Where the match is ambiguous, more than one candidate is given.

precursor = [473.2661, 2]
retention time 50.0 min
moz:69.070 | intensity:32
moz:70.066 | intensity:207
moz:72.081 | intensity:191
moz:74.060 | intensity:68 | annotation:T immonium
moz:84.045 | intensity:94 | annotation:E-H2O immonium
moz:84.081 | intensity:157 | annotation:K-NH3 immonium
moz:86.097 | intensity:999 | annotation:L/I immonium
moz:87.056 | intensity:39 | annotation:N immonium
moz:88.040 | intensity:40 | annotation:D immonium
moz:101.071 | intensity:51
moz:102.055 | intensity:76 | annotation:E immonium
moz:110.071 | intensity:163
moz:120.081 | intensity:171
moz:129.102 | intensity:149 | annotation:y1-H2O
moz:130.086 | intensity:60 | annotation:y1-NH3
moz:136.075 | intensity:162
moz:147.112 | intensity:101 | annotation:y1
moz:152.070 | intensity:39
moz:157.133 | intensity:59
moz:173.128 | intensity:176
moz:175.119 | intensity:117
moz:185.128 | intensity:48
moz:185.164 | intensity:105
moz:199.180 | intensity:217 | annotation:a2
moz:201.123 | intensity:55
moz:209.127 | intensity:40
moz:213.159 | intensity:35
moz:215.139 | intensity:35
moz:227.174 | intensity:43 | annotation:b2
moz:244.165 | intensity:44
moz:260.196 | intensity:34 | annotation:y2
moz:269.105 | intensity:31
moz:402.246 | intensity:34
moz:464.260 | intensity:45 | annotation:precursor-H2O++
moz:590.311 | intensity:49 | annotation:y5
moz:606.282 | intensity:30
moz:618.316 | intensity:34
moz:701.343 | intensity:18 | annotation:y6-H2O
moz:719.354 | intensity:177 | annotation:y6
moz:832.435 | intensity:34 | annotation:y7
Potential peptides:
- IIETDNLK | near certain
PTMs: none
Formula: C41H72N10O15
Bond coverage: 5 of 7
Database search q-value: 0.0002
Protein's organism: Saccharomyces cerevisiae
Observed mass: 944.518 Da
Order not shown by the fragments: T4-N6

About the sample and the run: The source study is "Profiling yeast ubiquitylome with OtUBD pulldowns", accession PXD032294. Species of origin: Saccharomyces cerevisiae. The sample: material: whole cell lysate, affinity pulldown eluate; medium: YPD; time: mid-exponential phase. Proteins were proteolysed with trypsin. The spectra were recorded on Q Exactive.